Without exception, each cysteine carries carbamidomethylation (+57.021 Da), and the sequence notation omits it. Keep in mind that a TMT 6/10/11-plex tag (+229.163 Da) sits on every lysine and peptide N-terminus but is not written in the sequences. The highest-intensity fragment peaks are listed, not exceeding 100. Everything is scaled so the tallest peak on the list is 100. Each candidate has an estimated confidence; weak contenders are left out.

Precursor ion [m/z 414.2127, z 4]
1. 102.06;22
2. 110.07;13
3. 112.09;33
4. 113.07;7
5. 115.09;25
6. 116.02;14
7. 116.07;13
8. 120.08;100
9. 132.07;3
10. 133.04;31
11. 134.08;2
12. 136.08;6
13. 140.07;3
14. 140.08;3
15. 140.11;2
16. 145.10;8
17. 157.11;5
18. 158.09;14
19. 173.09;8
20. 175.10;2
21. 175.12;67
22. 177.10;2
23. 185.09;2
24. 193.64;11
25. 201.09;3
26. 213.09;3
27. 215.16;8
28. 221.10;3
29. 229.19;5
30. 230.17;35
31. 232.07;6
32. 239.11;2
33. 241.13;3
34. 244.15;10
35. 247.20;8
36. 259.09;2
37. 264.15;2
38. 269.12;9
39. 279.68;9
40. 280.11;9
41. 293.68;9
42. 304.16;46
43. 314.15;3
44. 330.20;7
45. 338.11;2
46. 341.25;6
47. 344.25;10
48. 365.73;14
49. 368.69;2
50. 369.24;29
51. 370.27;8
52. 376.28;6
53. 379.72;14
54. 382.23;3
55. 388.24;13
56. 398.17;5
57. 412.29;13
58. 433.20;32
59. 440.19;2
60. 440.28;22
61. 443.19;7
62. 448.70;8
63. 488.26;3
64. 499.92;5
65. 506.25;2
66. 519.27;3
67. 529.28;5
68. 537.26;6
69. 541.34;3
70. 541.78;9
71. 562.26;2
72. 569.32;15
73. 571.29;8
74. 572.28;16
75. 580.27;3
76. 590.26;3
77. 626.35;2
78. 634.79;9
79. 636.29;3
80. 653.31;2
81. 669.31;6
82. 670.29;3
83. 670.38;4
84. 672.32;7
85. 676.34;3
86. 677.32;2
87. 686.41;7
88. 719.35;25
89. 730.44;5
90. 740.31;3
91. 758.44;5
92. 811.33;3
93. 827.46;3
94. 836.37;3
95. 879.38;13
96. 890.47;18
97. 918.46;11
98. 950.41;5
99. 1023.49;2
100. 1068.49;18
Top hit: RAETACFREER
Chance of being right: 98%
Share of listed intensity explained: 62%
Residues the ladder does not order: A2-E3, T4-A5, F7-R8
Assigned peaks: 102.06 imm. E, 112.09 imm. R-NH3, 120.08 imm. F, 133.04 imm. C(cam), 145.10 int. TA-CO, 157.11 y1-H2O, 158.09 y1-NH3, 173.09 int. TA, 175.12 y1, 193.64 b1^2, 201.09 int. AE, 230.17 tag ion, 232.07 int. AC, 259.09 int. EE, 293.68 b3^2, 304.16 y2, 368.69 y5^2, 379.72 b5^2, 433.20 y3, 440.19 y6-NH3^2, 440.28 b2-NH3, 448.70 y6^2, 562.26 int. FREE, 569.32 b3-NH3, 571.29 y4-H2O, 572.28 y4-NH3, 590.26 y9-H2O^2, 634.79 y10^2, 719.35 y5-NH3, 730.44 a5, 758.44 b5, 879.38 y6-NH3, 890.47 a6, 918.46 b6, 950.41 y7-NH3, 1068.49 y8

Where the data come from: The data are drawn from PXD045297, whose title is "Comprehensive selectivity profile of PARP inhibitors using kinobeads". Derived from Homo sapiens. The sample: material: lysate mix of HEK293, K-562, HepG2 cells and placenta; method: kinobeads pull-down, TMT labelled. The protein sample was treated with trypsin for digestion.